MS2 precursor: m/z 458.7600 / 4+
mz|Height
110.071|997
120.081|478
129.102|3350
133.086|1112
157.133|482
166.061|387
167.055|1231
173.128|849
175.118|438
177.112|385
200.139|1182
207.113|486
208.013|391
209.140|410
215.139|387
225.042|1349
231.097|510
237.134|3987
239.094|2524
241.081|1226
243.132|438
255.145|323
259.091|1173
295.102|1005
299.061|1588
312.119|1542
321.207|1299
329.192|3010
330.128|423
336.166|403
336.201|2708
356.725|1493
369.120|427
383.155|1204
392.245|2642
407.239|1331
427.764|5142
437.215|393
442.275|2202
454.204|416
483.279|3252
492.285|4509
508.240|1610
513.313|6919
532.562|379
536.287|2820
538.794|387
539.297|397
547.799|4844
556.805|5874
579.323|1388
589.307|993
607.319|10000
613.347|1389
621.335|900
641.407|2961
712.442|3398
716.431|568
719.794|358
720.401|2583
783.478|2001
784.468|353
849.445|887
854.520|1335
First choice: VHVAEALEEAAAKALGPR
Match probability: 90%
Other candidates: none
Chemical formula: C80H134N24O25; Error: +8.6 ppm; Share of listed intensity explained: 79%; Species: Homo sapiens; Neutral mass: 1831.011 Da; Order taken from the database: V1-H2, G16-P17
Annotation: 110.071 -> H immonium, 175.118 -> y1, 200.139 -> int(AK), 209.140 -> a2, 215.139 -> int(LE-28), 231.097 -> int(EE-28), 237.134 -> b2, 241.081 -> int(EE-18), 243.132 -> int(LE), 255.145 -> y2-17, 259.091 -> int(EE), 312.119 -> int(EEA-18), 321.207 -> y6^2, 329.192 -> y3, 330.128 -> int(EEA), 336.201 -> b3, 356.725 -> y7^2, 392.245 -> y8^2, 407.239 -> b4, 427.764 -> y9^2, 437.215 -> int(HVAE), 442.275 -> y4, 483.279 -> y10-18^2, 492.285 -> y10^2, 513.313 -> y5, 536.287 -> b5, 547.799 -> y11-18^2, 556.805 -> y11^2, 579.323 -> a6, 589.307 -> b6-18, 607.319 -> b6, 613.347 -> y12^2, 641.407 -> y6, 712.442 -> y7, 720.401 -> b7, 783.478 -> y8, 849.445 -> b8, 854.520 -> y9

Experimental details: The analysed material came from Homo sapiens. The protease here was trypsin. Ion dissociation was performed by HCD.